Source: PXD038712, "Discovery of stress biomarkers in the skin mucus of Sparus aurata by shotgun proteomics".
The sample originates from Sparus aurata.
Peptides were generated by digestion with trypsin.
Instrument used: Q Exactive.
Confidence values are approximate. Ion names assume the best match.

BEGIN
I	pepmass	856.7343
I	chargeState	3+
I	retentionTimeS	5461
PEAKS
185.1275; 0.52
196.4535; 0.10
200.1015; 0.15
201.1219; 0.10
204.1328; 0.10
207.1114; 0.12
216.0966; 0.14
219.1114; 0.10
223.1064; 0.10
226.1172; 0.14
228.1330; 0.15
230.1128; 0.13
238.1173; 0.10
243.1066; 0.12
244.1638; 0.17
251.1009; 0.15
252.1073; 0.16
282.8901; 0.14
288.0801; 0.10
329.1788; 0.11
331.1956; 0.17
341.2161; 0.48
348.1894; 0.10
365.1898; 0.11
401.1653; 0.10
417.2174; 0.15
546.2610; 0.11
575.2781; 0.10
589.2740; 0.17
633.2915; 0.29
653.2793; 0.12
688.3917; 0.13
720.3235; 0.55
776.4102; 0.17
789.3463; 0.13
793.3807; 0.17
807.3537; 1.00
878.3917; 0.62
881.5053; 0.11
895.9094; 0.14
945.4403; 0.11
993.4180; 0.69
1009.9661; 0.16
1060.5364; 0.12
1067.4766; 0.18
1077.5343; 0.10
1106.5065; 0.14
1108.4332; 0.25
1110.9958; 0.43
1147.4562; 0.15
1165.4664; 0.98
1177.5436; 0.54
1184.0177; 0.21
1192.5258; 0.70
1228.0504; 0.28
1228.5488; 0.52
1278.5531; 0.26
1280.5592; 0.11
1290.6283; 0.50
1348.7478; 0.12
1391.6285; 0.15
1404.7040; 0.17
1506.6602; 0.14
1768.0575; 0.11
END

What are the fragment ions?
- y3 +NQR, 417.2174
- y4 +E, 546.2610
- y5 +S, 633.2915
- y6 +S, 720.3235
- y7 +S, 807.3537
- y8 +A, 878.3917
- y9 +D, 993.4180
- y11 +GD, 1165.4664
- y12 +L, 1278.5531
- y13 +L, 1391.6285
- y16++ +RNE, 895.9094
- y17++ +V, 945.4403
- y18++ +E, 1009.9661
- y19++ +D, 1067.4766
- y20++ +S, 1110.9958
- y21++ +Y, 1192.5258
- y22++ +A, 1228.0504
- b2 +IA, 185.1275
- b3 +Y, 348.1894
- b10, 1177.5436
- b10++, 589.2740
- b11 +L, 1290.6283
- y7-H2O, 789.3463
- y11-H2O, 1147.4562
- y21-NH3++, 1184.0177
- int(YS-CO), 223.1064
- int(NQ), 243.1066
- int(YS), 251.1009
- int(GDD), 288.0801
- int(LGDD), 401.1653
- y22++ isotope, 1228.5488

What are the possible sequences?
{"IAYSDEVRNELLGDDASSSENQR": 0.99}

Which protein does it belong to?
Vesicle transport through interaction with t-SNAREs 1A (VTI1A, A0A671YJL9), residues 93 to 115.